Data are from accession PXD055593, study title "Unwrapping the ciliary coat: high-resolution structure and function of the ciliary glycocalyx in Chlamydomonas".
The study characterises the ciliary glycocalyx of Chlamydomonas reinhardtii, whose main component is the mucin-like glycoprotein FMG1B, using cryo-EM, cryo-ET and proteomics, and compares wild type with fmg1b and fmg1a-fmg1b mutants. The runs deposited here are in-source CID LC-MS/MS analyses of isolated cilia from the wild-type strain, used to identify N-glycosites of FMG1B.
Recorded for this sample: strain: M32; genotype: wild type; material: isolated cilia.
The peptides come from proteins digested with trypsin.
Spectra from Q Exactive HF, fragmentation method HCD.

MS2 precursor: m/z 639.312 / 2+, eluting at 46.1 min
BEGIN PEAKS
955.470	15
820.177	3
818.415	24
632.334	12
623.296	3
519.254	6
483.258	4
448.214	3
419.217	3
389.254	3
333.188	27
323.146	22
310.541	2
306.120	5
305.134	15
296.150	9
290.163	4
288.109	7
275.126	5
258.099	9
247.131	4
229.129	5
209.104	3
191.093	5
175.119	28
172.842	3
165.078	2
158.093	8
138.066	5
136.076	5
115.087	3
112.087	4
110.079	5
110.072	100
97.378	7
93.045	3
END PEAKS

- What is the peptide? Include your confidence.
  NAHHWLADSAR
Match confidence: 99%
Other possibilities: none

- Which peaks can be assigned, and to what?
  175.119 is y1, 333.188 is y3, 448.214 is y4, 519.254 is y5, 632.334 is y6, 818.415 is y7, 955.470 is y8, 323.146 is b3, 229.129 is y2-NH3, 305.134 is b3-H2O, 306.120 is b3-NH3, 158.093 is a2, 209.104 is int. AH, 247.131 is int. HH-CO, 275.126 is int. HH, 110.072 is H immonium, 112.087 is R-NH3 immonium

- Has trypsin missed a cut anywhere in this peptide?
  The peptide contains none.

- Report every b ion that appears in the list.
  b3.